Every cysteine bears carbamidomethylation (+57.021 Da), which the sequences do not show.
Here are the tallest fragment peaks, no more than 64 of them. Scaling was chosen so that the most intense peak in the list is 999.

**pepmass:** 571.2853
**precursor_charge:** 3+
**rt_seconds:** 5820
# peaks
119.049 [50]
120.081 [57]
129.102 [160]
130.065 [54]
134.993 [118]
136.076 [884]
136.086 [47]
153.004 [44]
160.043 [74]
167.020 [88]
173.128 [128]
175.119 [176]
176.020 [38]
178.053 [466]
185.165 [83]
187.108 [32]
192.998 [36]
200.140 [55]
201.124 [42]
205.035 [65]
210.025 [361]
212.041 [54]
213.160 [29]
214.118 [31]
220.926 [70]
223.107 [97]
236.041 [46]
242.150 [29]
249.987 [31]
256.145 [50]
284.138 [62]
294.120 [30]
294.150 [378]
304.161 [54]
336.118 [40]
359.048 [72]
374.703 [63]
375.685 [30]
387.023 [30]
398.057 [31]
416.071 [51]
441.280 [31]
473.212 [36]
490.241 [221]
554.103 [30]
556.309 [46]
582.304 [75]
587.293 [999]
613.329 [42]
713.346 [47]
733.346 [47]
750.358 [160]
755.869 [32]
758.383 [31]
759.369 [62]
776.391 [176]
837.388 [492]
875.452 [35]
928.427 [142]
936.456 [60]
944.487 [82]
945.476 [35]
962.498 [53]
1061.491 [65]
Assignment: AKLQDGYVSYPWER (98%)
PTMs: none | Chemical formula: C79H114N20O23 | Calculated monoisotopic mass: 1710.8366 Da | Mass error: -1.5 ppm | Bonds covered: 11 of 13 | Neutral mass: 1710.834 Da | Order not fixed by the main ion series: A1-K2, L3-Q4
Ion assignments:
  587.293 y4
  136.076 imm(Y)
  837.388 y6
  294.150 y4^2
  490.241 y3
  175.119 y1
  776.391 b7
  750.358 y5
  944.487 b9-H2O
  284.138 int. PW
  759.369 b7-NH3
  936.456 y7
  200.140 b2
  304.161 y2
  962.498 b9
  256.145 int. PW-CO
  556.309 b5
  613.329 b6
  336.118 int. DGY
  473.212 y3-NH3
  945.476 b9-NH3
  187.108 int. VS
  441.280 b4
  758.383 b7-H2O
  375.685 y5^2
  242.150 int. LQ

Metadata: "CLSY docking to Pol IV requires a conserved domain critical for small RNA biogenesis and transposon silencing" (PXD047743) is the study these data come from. Biological source: Arabidopsis thaliana. Sample conditions: material: flowers, immunoprecipitated. Digestion enzyme: trypsin. Spectra from Q Exactive.